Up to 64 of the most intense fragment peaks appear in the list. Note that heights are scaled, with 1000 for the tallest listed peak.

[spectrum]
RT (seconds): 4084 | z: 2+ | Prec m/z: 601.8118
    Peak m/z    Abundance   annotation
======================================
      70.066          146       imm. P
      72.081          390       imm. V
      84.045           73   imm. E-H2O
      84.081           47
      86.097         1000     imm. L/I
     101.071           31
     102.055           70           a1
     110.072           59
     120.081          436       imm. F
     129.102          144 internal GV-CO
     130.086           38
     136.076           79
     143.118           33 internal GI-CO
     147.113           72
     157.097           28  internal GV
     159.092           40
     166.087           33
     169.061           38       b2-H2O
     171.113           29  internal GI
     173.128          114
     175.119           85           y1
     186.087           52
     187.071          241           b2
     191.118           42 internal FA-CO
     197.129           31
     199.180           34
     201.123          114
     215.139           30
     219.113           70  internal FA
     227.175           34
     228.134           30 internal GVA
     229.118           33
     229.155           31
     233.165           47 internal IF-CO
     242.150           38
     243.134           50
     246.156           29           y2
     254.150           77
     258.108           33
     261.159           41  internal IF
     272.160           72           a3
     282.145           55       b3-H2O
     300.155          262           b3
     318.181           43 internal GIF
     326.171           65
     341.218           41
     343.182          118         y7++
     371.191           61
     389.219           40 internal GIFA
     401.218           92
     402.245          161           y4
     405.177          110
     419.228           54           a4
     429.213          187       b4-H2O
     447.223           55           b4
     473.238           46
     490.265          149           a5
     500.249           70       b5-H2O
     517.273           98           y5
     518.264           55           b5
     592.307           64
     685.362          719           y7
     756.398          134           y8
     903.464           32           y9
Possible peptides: {"EGIFAPAN(deam)GVAR": "99%"}
PTMs: deamidation on N8; Molecular formula: C53H83N15O17; Backbone bonds with an ion: 8 of 11; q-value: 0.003; From protein: Phosphoglycerate mutase (CNAG_04475, J9VZL1); Residues: 139-150

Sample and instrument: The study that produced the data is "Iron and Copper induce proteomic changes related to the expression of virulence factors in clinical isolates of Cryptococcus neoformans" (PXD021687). The analysed material came from Cryptococcus neoformans VNI. Conditions of this sample: strain: clinical isolate 2807 (VNI); material: cytoplasmic protein extract of yeast cells; medium: minimal medium. Protease: trypsin. Acquisition was done on Q Exactive HF.